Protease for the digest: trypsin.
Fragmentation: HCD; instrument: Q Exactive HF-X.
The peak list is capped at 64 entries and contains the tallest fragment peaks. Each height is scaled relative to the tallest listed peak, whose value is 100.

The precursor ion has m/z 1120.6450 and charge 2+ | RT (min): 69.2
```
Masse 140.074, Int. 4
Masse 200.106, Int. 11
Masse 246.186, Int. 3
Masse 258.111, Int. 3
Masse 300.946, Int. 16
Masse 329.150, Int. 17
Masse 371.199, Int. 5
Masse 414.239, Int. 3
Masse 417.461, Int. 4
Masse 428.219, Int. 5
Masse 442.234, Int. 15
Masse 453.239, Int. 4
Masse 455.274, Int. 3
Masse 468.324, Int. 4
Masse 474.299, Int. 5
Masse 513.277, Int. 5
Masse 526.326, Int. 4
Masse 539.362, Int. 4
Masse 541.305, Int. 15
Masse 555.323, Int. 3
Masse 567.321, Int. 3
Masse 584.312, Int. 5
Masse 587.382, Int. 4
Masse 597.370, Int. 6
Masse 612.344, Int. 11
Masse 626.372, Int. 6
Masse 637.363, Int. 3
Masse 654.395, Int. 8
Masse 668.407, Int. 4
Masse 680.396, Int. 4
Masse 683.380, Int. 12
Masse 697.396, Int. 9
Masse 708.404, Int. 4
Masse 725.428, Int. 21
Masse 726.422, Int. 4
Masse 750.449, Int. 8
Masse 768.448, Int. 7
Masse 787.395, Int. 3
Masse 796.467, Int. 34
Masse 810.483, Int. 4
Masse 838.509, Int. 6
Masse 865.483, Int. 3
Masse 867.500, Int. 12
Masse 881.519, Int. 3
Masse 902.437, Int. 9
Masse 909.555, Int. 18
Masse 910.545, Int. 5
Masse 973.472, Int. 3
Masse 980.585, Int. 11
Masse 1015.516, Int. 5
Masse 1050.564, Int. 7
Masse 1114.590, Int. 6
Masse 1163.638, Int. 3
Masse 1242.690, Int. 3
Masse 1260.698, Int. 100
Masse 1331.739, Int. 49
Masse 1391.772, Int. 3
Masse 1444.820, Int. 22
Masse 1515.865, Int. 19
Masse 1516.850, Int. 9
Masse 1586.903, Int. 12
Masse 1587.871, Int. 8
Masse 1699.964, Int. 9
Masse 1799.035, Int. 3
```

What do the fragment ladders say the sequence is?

For the precursor at m/z 1120.6450 in charge state 2+, the neutral mass is 2239.275 Da.

y-ion ladder, read starting at the C-terminus, from H2O plus a proton (19.018):
y2 246.186: +227.168 = a gap, perhaps K + V
y4 474.299: +228.113 = a gap, perhaps D + L/I, or E + V, or M + P
y5 587.382: +113.083 = L/I
y6 750.449: +163.067 = Y
y7 865.483: +115.034 = D
y9 1050.564: +185.081 = a gap, perhaps A + N, or G + Q
y10 1163.638: +113.074 = L/I
y11 1260.698: +97.060 = P
y12 1331.739: +71.041 = A
y13 1444.820: +113.081 = L/I
y14 1515.865: +71.045 = A
y15 1586.903: +71.038 = A
Intact peptide (MH+) less the final y ion: 653.38 = residues not identified by this step

b series read N-terminus first; origin at a proton (1.007):
b2 200.106: +199.099 = a gap, perhaps A + Q
b3 329.150: +129.044 = E
b4 442.234: +113.084 = L/I
b5 541.305: +99.071 = V
b6 654.395: +113.090 = L/I
b7 725.428: +71.033 = A
b8 796.467: +71.039 = A
b9 909.555: +113.088 = L/I
b10 980.585: +71.030 = A

The steps fix [199.099 Da]ELVLAALAPL[185.081 Da]DYL[228.113 Da][227.168 Da], where a mass stands for residues that they leave open. L stands for leucine or isoleucine, which have the same mass.

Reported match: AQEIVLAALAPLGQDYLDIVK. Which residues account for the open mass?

199.099 = AQ (calculated 199.096)
185.081 = GQ (calculated 185.080)
228.113 = DI (calculated 228.111)
227.168 = VK (calculated 227.163)
Its calculated mass is 2239.246 Da, and the precursor gives 2239.275.

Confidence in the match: near certain, 99%
Fragment ions:
mz,ion
200.106,b2
246.186,y2
258.111,int(QE)
329.150,b3
371.199,int(QEI)
414.239,a4
442.234,b4
474.299,y4
541.305,b5
587.382,y5
637.363,b6-NH3
654.395,b6
708.404,b7-NH3
725.428,b7
750.449,y6
796.467,b8
865.483,y7
909.555,b9
980.585,b10
1050.564,y9
1163.638,y10
1242.690,y11-H2O
1260.698,y11
1331.739,y12
1444.820,y13
1515.865,y14
1586.903,y15
1699.964,y16
1799.035,y17